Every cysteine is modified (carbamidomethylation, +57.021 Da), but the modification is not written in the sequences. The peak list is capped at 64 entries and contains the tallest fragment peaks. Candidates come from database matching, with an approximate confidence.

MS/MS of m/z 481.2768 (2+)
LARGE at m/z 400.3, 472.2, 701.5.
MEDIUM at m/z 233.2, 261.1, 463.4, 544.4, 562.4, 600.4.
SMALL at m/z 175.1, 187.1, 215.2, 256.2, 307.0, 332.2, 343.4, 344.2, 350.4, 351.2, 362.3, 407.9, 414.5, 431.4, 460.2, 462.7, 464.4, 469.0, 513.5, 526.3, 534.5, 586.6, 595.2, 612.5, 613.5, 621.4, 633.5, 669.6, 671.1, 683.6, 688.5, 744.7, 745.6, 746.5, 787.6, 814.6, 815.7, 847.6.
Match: FITSLPQR
Chance of being right: 99%
PTMs: none; Formula: C44H72N12O12; Calculated monoisotopic mass: 960.5393 Da; Precursor neutral mass: 960.539 Da
Marked peaks:
233.2  a2
261.1  b2
351.2  y6^2+
362.3  b3
400.3  y3
407.9  y7^2+
431.4  b4-H2O
472.2  p-H2O^2+
513.5  y4
534.5  a5
544.4  b5-H2O
562.4  b5
600.4  y5
701.5  y6
787.6  b7

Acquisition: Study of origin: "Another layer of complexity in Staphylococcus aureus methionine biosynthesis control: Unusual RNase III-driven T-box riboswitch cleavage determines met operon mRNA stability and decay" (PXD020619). The sample is from Staphylococcus aureus subsp. aureus str. Newman. The sample: strain: Newman; material: cells; medium: chemically defined medium without methionine; treatment: methionine addition after methionine deprivation; dose: 10 mM methionine. The peptides result from digestion with trypsin. MS2 resolution: low (0.5 m/z tolerance).